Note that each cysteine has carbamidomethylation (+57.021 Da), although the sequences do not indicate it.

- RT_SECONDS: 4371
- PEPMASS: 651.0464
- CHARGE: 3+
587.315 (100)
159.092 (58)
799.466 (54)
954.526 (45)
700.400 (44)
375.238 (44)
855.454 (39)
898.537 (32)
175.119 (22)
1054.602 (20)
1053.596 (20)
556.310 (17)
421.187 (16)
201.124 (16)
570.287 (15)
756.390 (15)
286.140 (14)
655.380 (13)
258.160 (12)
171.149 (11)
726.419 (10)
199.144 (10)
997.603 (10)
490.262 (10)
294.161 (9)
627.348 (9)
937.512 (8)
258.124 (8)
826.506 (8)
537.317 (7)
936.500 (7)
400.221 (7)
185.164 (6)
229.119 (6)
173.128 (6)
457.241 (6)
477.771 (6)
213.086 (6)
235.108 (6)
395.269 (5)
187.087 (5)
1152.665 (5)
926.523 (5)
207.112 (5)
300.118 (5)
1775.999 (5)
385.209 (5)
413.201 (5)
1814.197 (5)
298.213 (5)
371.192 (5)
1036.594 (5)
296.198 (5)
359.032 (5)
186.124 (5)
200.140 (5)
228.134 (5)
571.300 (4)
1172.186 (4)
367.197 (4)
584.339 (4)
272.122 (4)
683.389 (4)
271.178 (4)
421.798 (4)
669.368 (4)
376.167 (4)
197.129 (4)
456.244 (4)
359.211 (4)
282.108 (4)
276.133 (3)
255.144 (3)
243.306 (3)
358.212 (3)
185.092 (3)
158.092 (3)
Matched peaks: y1 +R at 175.119, y3 +SI at 375.238, y4 +D at 490.262, y5 +P at 587.315, y5++ at 294.161, y6 +L at 700.400, y7 +V at 799.466, y8 +V at 898.537, y9 +V at 997.603, b2 +DL at 229.119, b3 +G at 286.140, b5 +LG at 456.244, b6 +K at 584.339, b8 +GD at 756.390, b9 +V at 855.454, b10 +V at 954.526, b10++ at 477.771, b11 +V at 1053.596, b12 +V at 1152.665, y1-NH3 at 158.092, y2-NH3 at 271.178, y3-NH3 at 358.212, y5-NH3 at 570.287, a2 at 201.124, int(VV-CO) at 171.149, int(PD-CO) at 185.092, int(GK) at 186.124, int(VV) at 199.144, int(PD) at 213.086, int(GLG) at 228.134, int(GDV) at 272.122, int(PDS-H2O) at 282.108, int(VVV) at 298.213, int(PDS) at 300.118, int(GDVV) at 371.192, int(KGDV) at 400.221, int(LPDS) at 413.201, b11 isotope at 1054.602
Candidate: DLGLGKGDVVVVVLPDSIR
Est. probability: 99%
Formula: C87H151N23O27; Theoretical neutral mass: 1950.1150 Da; Error: +1.2 ppm; Backbone bonds with an ion: 14 of 18; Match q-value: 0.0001; Source protein: Cystathionine beta-synthase (MMYC01_203198, A0A175VUM0); Species: Madurella mycetomatis

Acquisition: The sample originates from Madurella mycetomatis. Sample conditions: strain: MM55; material: mycelia; treatment: iron limitation; time: 7 days; medium: iron-deplete yeast nitrogen base with glucose and glutamine, pH 6.5; extract: SDS lysate, FASP tryptic digest. For digestion, trypsin was used. The instrument was Q Exactive, and the fragmentation method was HCD.